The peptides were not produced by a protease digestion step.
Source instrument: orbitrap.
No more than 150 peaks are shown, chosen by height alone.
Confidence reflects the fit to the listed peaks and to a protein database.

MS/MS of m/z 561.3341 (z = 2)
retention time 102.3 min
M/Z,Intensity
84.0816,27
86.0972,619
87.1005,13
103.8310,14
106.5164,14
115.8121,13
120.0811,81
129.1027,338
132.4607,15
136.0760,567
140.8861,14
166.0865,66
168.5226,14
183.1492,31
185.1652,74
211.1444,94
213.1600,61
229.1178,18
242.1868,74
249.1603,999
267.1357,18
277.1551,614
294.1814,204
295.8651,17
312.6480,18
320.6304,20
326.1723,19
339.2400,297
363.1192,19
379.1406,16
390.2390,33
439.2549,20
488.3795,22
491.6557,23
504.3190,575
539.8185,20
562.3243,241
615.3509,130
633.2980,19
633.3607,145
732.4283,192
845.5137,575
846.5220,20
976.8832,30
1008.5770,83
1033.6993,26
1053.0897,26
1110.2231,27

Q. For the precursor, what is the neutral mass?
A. Using (m/z − 1.00728) × 2, the mass is 1120.654 Da.

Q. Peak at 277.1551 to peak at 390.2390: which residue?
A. The interval measures 113.0839 and matches leucine or isoleucine (L/I), residue mass 113.0841.

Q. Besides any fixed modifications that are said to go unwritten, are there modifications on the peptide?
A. Nope.

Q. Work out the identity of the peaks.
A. 166.0865 is y1+ +F, 294.1814 is y2+ +K, 504.3190 is y4+ +PL, 633.3607 is y5+ +E, 732.4283 is y6+ +V, 845.5137 is y7+ +I, 1008.5770 is y8+ +Y, 277.1551 is b2+ +LY, 390.2390 is b3+ +I, 615.3509 is y5-H2O+, 249.1603 is a2+, 183.1492 is internal PL-CO, 185.1652 is internal IV-CO, 211.1444 is internal PL, 213.1600 is internal IV, 229.1178 is internal VE, 242.1868 is internal LK, 326.1723 is internal VEP, 339.2400 is internal PLK, 439.2549 is internal IVEP, 84.0816 is imm. K-NH3, 86.0972 is imm. L/I, 120.0811 is imm. F, 136.0760 is imm. Y, 87.1005 is imm. L/I isotope, 846.5220 is y7+ isotope

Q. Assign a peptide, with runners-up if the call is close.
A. LYIVEPLKF - almost certain, 99%

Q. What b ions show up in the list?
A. b2 and b3.